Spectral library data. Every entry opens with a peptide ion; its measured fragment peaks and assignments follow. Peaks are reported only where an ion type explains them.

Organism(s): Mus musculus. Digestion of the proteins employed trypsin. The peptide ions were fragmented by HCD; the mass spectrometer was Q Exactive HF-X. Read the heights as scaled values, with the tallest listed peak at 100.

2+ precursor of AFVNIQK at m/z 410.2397
191.118:100.00 (a2)
120.081:96.68 (imm F)
86.097:30.59 (imm L/I)
219.113:27.37 (b2)
601.367:25.32 (y5)
72.081:24.79 (imm V)
129.102:20.64 (y1-H2O)
214.119:20.04 (int VN)
275.171:15.06 (y2)
84.081:13.76 (imm K-NH3)
502.298:13.57 (y4)
130.087:13.05 (y1-NH3)
258.145:11.49 (y2-NH3)
147.113:11.08 (y1)
257.160:9.86 (y2-H2O)
388.254:8.31 (y3)
242.150:7.32 (int IQ)
327.203:7.23 (int VNI)
200.140:5.80 (int NI-CO)
228.135:4.22 (int NI)
356.193:3.94 (int NIQ)
101.071:3.62 (imm Q)
How sure: 0.99

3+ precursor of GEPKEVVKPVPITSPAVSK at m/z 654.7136
899.520:100.00 (y9)
689.384:44.35 (y7)
450.263:38.24 (y9++)
553.336:27.15 (int PKEVV)
226.155:23.30 (int PK)
169.134:22.53 (int PV-CO)
183.149:21.19 (int PI-CO)
739.400:20.61 (b7)
501.303:19.23 (y5)
592.694:18.48 (y17+++)
1095.642:17.02 (y11)
234.145:15.39 (y2)
640.330:13.52 (b6)
159.077:13.43 (a2)
802.472:11.71 (y8)
147.113:11.64 (y1)
681.433:11.52 (int PKEVVK)
454.266:11.35 (int PKEV)
1063.618:10.65 (b10)
775.967:10.14 (y15++)
211.144:9.45 (int PI)
197.129:9.41 (int PV)
355.198:9.18 (int EPK)
187.071:9.10 (b2)
325.224:8.78 (int VKP)
588.340:8.50 (y6)
541.256:6.48 (b5)
637.382:6.28 (b12++)
532.310:5.64 (b10++)
888.535:5.44 (y17++)
482.775:5.01 (b9++)
998.582:4.81 (y10)
258.145:4.70 (int KE)
216.135:4.17 (y2-H2O)
441.258:4.10 (y9-H2O++)
228.171:3.89 (int VK)
484.281:3.73 (y5-NH3)
333.214:3.61 (y3)
240.134:3.38 (int KE-H2O)
622.321:3.35 (b6-H2O)
815.460:3.31 (b16++)
312.191:3.27 (int PIT)
567.318:3.20 (int PITSPA)
711.406:3.07 (a7)
215.139:2.93 (int IT)
229.119:2.88 (int EV)
399.225:2.82 (int PITS)
201.122:2.80 (int EV-CO)
337.187:2.74 (int EPK-H2O)
How sure: 0.99